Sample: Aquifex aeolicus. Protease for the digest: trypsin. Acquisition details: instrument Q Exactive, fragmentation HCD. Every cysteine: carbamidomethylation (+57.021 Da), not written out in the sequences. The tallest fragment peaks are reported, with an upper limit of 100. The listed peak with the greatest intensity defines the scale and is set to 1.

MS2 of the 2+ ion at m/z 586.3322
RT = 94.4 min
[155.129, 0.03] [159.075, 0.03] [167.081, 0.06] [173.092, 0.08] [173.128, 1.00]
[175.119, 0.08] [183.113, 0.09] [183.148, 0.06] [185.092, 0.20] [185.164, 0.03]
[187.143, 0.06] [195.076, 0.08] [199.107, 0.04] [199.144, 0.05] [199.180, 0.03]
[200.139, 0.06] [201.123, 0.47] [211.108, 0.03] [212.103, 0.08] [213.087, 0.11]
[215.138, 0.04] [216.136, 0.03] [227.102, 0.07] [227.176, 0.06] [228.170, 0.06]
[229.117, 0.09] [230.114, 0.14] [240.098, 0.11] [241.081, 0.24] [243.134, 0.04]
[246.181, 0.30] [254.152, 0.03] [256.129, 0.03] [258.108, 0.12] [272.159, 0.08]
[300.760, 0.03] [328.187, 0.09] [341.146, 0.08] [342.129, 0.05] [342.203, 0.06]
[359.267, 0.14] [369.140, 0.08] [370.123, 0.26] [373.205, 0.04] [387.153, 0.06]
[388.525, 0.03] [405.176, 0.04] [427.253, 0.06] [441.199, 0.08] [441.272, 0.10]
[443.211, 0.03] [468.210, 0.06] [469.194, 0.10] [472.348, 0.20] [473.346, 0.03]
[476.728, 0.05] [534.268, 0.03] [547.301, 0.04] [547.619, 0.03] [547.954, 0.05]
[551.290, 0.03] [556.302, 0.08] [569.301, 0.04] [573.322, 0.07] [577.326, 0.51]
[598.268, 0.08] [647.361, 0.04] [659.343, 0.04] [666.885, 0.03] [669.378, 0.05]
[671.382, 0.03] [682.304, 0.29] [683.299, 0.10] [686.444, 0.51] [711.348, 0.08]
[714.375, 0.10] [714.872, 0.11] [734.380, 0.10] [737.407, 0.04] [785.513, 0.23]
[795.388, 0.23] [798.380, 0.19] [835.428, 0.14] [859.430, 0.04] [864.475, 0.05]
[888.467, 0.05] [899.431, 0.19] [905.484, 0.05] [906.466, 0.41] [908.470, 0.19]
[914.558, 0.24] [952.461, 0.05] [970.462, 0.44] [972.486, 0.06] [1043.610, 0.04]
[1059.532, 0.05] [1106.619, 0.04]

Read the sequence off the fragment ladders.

The precursor's neutral mass is 1170.650 Da, given m/z 586.3322 and charge 2+.

y-ion series, C-terminus onward, starting at 19.018 (water plus a proton):
y2 246.181: +227.163 = a gap (could be K + V, in either order)
y3 359.267: +113.086 = L/I
y4 472.348: +113.081 = L/I
y6 686.444: +214.096 = a gap (could be D + V, in either order)
y7 785.513: +99.069 = V
y8 914.558: +129.045 = E
y9 1043.610: +129.052 = E
From the last y ion to the intact peptide (MH+): 128.05 = Q

b series | from N-terminus | start H+ (1.007):
b2 258.108: +257.101 = a gap (could be A + W, or C(+57.02) + P, or E + Q, in either order)
b3 387.153: +129.045 = E

Together the steps give QEEV<214.096>LL<227.163>, with each open stretch written as its mass. Each L may be isoleucine.

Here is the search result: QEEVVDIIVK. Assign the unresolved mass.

VD weighs 214.095, for the gap of 214.096.
VK weighs 227.163, for the gap of 227.163.
Its calculated mass is 1170.650 Da, and the precursor gives 1170.650.

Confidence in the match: 99%
Annotation: {"y2-H2O": 228.170, "a2": 230.114, "b2-H2O": 240.098, "b2-NH3": 241.081, "y2": 246.181, "b2": 258.108, "internal-EVV": 328.187, "internal-DII": 342.203, "y3": 359.267, "b3-H2O": 369.140, "b3-NH3": 370.123, "b3": 387.153, "internal-VVDI": 427.253, "internal-VDII": 441.272, "internal-EVVD": 443.211, "b4-H2O": 468.210, "b4-NH3": 469.194, "y4": 472.348, "precursor-H2O^2": 577.326, "b6-H2O": 682.304, "y6": 686.444, "y7": 785.513, "b7-H2O": 795.388, "b8-H2O": 908.470, "y8": 914.558, "y9": 1043.610}
Likely also present: TVATSIEM(+15.99)FR, charge 2, m/z 585.80; its peaks: y1 175.119, b2 201.123, b3 272.159, b4 373.205, b6 573.322, y4 598.268, y5 711.348, y6 798.380, y7 899.431, y8 970.462